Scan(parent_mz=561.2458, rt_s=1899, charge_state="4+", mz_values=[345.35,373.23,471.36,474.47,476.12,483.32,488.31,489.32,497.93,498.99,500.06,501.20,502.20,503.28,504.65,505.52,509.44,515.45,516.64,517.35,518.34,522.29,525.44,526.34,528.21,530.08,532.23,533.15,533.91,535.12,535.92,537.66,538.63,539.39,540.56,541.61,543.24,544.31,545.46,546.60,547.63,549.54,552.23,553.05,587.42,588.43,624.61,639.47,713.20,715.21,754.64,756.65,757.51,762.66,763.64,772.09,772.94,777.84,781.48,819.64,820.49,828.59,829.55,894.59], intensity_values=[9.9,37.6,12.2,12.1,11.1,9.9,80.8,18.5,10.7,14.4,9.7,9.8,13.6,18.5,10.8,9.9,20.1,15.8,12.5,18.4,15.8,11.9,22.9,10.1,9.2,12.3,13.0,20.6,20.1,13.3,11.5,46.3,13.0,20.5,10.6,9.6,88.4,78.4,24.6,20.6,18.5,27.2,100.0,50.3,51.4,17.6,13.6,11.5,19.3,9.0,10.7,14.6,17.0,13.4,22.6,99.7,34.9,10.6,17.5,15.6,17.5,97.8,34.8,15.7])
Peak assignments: 772.09 -> b13(2+) | 828.59 -> b14(2+) | 488.31 -> y4 | 587.42 -> y5 | 373.23 -> y3 | 489.32 -> y4 13C | 588.43 -> y5 13C | 639.47 -> y11(2+) | 345.35 -> b6(2+)
Peptide call: STHM[+15.9949]TDEM[+15.9949]DKYGNIVDPEK (confidence 98%)
PTMs: oxidation on M4 and oxidation on M8
Formula: C92H144N24O37S2
Explained intensity: 27%
Cleavages seen: 6 of 18
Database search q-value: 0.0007
From protein: Listeria/Bacterioides repeat-containing protein (SAMN02745229_03511, A0A1M6DFM6)
Protein positions: 1267-1285
Taxon: Butyrivibrio fibrisolvens
Measured neutral mass: 2240.954 Da
Order not shown by the fragments: S1-D6, E7-M8, D9-N13, P17-K19

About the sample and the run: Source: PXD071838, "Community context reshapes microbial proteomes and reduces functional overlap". Proteins were digested with trypsin. The experiment used CID for fragmentation. Fragments were measured at unit resolution, so match them within 0.5 m/z.